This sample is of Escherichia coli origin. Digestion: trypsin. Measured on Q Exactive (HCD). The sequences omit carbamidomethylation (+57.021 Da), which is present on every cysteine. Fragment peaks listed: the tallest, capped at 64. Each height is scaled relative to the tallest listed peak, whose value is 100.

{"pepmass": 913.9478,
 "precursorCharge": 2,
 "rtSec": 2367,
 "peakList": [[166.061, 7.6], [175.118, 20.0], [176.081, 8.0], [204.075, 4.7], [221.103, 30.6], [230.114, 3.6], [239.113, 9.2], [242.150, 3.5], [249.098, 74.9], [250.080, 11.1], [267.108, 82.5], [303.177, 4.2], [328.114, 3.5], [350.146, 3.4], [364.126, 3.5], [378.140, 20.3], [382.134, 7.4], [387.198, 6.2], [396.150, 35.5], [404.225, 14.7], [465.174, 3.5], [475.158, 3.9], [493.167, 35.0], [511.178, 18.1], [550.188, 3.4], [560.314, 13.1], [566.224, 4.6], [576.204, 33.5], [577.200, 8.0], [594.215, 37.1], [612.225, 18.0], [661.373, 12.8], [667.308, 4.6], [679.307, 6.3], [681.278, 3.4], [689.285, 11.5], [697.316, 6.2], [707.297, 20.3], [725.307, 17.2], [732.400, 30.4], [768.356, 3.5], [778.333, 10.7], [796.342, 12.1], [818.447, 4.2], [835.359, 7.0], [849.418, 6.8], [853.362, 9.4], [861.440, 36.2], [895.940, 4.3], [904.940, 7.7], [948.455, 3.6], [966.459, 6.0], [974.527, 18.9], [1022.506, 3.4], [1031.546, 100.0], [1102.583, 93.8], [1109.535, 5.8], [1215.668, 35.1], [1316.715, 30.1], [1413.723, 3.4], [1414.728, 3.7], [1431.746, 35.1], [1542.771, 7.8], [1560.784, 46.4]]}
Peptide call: EHEDTLAGIEATGVTQR [confident]
Modified residues: none | Elemental formula: C75H123N23O30 | Calculated monoisotopic mass: 1825.8806 Da | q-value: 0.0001 | From protein: Protein YciN (yciN, P0AB63) | Location: 23-39 | Order not shown by the fragments: A11-T12, G13-V14
What each peak is:
* 175.118 = y1
* 230.114 = internal-TQ
* 239.113 = a2
* 242.150 = internal-LAG
* 249.098 = b2-H2O
* 267.108 = b2
* 303.177 = y2
* 364.126 = internal-HED-H2O
* 378.140 = b3-H2O
* 382.134 = internal-HED
* 387.198 = y3-NH3
* 396.150 = b3
* 404.225 = y3
* 493.167 = b4-H2O
* 511.178 = b4
* 560.314 = y5
* 594.215 = b5-H2O
* 612.225 = b5
* 697.316 = a6
* 707.297 = b6-H2O
* 725.307 = b6
* 732.400 = y7
* 768.356 = a7
* 778.333 = b7-H2O
* 796.342 = b7
* 835.359 = b8-H2O
* 849.418 = y16^2+
* 853.362 = b8
* 861.440 = y8
* 904.940 = p-H2O^2+
* 966.459 = b9
* 974.527 = y9
* 1031.546 = y10
* 1102.583 = y11
* 1215.668 = y12
* 1316.715 = y13
* 1413.723 = y14-H2O
* 1414.728 = y14-H2O isotope
* 1431.746 = y14
* 1542.771 = y15-H2O
* 1560.784 = y15